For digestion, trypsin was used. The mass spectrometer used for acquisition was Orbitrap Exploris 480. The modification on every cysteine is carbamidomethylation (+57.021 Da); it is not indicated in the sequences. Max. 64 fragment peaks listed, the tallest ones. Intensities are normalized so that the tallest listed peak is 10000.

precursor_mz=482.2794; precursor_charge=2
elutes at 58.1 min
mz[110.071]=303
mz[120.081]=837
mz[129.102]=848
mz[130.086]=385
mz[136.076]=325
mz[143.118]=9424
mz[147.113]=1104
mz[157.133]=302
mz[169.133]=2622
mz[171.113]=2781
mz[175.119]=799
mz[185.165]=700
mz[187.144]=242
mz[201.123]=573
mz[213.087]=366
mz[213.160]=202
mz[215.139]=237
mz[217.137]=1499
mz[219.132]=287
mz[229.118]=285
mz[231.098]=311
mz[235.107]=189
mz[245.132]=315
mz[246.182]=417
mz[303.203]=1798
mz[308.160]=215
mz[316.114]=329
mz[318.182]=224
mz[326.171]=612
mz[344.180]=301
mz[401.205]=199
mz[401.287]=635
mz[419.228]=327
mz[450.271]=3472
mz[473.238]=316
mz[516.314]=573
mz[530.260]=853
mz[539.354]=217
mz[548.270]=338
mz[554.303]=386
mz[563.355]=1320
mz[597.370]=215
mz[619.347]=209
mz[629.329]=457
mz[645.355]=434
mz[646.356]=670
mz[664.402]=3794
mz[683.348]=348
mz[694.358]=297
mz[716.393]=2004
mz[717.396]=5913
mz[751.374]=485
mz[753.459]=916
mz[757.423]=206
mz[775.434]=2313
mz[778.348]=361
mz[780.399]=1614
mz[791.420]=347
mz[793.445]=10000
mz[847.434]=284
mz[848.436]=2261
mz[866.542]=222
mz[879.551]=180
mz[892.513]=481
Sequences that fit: {"AVETIFGVK": "99%"}
Mods: none
Chemical formula: C45H74N10O13
Backbone bonds with an ion: 8 of 8
Peak annotations:
mz[110.071]=303 <?>
mz[120.081]=837 <imm. F>
mz[129.102]=848 <y1-H2O>
mz[130.086]=385 <y1-NH3>
mz[136.076]=325 <?>
mz[143.118]=9424 <a2>
mz[147.113]=1104 <y1>
mz[157.133]=302 <?>
mz[169.133]=2622 <?>
mz[171.113]=2781 <b2>
mz[175.119]=799 <?>
mz[185.165]=700 <?>
mz[187.144]=242 <internal TI-CO>
mz[201.123]=573 <internal VE-CO>
mz[213.087]=366 <internal ET-H2O>
mz[213.160]=202 <?>
mz[215.139]=237 <internal TI>
mz[217.137]=1499 <?>
mz[219.132]=287 <?>
mz[229.118]=285 <internal VE>
mz[231.098]=311 <internal ET>
mz[235.107]=189 <?>
mz[245.132]=315 <?>
mz[246.182]=417 <y2>
mz[303.203]=1798 <y3>
mz[308.160]=215 <?>
mz[316.114]=329 <?>
mz[318.182]=224 <internal IFG>
mz[326.171]=612 <internal ETI-H2O>
mz[344.180]=301 <internal ETI>
mz[401.205]=199 <b4>
mz[401.287]=635 <?>
mz[419.228]=327 <internal TIFG>
mz[450.271]=3472 <y4>
mz[473.238]=316 <?>
mz[516.314]=573 <?>
mz[530.260]=853 <?>
mz[539.354]=217 <?>
mz[548.270]=338 <?>
mz[554.303]=386 <?>
mz[563.355]=1320 <y5>
mz[597.370]=215 <?>
mz[619.347]=209 <?>
mz[629.329]=457 <?>
mz[645.355]=434 <?>
mz[646.356]=670 <?>
mz[664.402]=3794 <y6>
mz[683.348]=348 <?>
mz[694.358]=297 <?>
mz[716.393]=2004 <?>
mz[717.396]=5913 <?>
mz[751.374]=485 <?>
mz[753.459]=916 <?>
mz[757.423]=206 <?>
mz[775.434]=2313 <y7-H2O>
mz[778.348]=361 <?>
mz[780.399]=1614 <?>
mz[791.420]=347 <?>
mz[793.445]=10000 <y7>
mz[847.434]=284 <?>
mz[848.436]=2261 <?>
mz[866.542]=222 <?>
mz[879.551]=180 <?>
mz[892.513]=481 <y8>